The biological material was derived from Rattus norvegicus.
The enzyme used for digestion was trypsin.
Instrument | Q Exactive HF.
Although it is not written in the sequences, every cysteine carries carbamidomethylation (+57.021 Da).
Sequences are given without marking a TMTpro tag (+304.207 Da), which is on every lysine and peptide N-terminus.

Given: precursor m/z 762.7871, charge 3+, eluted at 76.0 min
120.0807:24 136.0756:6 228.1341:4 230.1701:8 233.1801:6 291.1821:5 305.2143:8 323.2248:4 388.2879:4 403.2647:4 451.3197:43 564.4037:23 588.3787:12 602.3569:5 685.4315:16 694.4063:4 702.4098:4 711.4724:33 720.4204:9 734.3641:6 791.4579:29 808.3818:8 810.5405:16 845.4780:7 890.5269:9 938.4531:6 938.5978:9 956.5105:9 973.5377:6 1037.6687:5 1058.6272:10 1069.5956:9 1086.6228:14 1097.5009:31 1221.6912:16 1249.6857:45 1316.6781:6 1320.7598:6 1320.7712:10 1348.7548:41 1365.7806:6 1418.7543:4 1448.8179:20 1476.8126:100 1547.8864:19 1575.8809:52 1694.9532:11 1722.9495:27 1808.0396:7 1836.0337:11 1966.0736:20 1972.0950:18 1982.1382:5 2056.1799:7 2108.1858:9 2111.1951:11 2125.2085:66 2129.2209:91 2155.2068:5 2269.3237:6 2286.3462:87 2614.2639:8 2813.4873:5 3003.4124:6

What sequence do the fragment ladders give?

A precursor at m/z 762.7871 with charge 3+ means a neutral mass of 2285.339 Da.

y series from the C-terminal end, starting value H2O + H+ (19.018):
y1 451.3197: +432.3019 = K(+304.21)
y2 564.4037: +113.0840 = L/I
y3 711.4724: +147.0687 = F
y4 810.5405: +99.0681 = V
y5 938.5978: +128.0573 = Q
y6 1037.6687: +99.0709 = V
From: last y ion; to: whole peptide (MH+); difference: 1248.68 = a gap of unknown composition

b fragments, read from the N-terminus, starting with one proton (1.007):
b(n) 845.4780: +844.4707 = a gap of unknown composition
b(n) 973.5377: +128.0597 = Q
b(n) 1086.6228: +113.0851 = L/I
b(n) 1249.6857: +163.0629 = Y
b(n) 1348.7548: +99.0691 = V
b(n) 1476.8126: +128.0578 = Q
b(n) 1575.8809: +99.0683 = V
b(n) 1722.9495: +147.0686 = F
b(n) 1836.0337: +113.0842 = L/I
Spacing between the final b ion and MH+ minus water: 432.30 = K(+304.21)

That gives [844.4707 Da]QLYVQVFLK; these steps do not settle the rest. Any L could be I.

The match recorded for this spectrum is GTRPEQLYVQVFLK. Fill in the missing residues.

844.4707 Da is (tmtpro)-GTRPE, whose residues add up to 844.473.
Calculated mass 2285.339 Da; observed 2285.339 Da.

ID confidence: 99%
Peaks accounted for: 1476.8126 = b_10; 2286.3462 = p; 1575.8809 = b_11; 1249.6857 = b_8; 451.3197 = y_1; 1348.7548 = b_9; 711.4724 = y_3; 1722.9495 = b_12; 120.0807 = imm. F; 564.4037 = y_2; 1448.8179 = a_10; 1547.8864 = a_11; 1221.6912 = a_8; 810.5405 = y_4; 1086.6228 = b_7; 1836.0337 = b_13; 1694.9532 = a_12; 1058.6272 = a_7; 938.5978 = y_5; 956.5105 = b_6-NH3; 1069.5956 = b_7-NH3; 305.2143 = whole tag; 1808.0396 = a_13; 845.4780 = b_5; 1320.7598 = a_9; 136.0756 = imm. Y; 973.5377 = b_6; 602.3569 = b_3-NH3; 1037.6687 = y_6; 228.1341 = internal-VQ